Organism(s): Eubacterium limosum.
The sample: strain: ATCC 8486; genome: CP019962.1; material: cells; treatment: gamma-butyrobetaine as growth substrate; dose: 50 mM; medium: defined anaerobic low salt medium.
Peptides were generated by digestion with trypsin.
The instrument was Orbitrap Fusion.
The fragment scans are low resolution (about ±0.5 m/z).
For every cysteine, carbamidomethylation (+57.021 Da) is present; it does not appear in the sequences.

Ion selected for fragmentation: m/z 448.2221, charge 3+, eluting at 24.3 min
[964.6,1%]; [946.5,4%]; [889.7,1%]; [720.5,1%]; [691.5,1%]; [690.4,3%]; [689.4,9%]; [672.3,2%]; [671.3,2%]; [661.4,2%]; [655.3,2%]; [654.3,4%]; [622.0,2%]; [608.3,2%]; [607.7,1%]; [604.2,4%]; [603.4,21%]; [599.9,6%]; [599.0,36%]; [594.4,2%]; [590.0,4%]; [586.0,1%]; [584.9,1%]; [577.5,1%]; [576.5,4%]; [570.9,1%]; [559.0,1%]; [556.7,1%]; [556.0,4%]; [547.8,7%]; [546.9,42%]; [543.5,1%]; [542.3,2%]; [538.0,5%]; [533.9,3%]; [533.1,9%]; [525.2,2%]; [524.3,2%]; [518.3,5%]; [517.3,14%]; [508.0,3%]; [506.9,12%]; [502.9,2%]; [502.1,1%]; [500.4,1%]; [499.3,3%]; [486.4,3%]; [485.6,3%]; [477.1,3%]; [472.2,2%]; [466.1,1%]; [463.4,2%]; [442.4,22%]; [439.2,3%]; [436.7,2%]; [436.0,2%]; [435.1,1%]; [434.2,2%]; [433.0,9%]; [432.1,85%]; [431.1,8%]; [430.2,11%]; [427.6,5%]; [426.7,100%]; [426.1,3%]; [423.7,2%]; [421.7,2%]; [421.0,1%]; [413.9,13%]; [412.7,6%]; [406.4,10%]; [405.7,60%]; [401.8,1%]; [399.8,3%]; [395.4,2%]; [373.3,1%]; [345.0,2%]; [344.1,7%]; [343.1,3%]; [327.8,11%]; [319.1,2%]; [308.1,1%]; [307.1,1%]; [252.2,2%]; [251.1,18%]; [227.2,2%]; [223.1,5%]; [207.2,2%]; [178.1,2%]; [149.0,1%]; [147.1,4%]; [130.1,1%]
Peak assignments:
147.1: y1
223.1: a2
251.1: b2
327.8: y6++
413.9: b7++
499.3: y5-H2O
500.4: y5-H2O 13C
517.3: y5
542.3: b5
546.9: y10++
599.0: b11++
603.4: y11++
654.3: y6
655.3: y6 13C
671.3: b6-H2O
689.4: b6
690.4: b6 13C
Shortlist: {"HLGFSFHGSPEK": "99%"}
Monoisotopic mass: 1341.6466 Da
Backbone bonds with an ion: 6 of 11
Precursor neutral mass: 1341.644 Da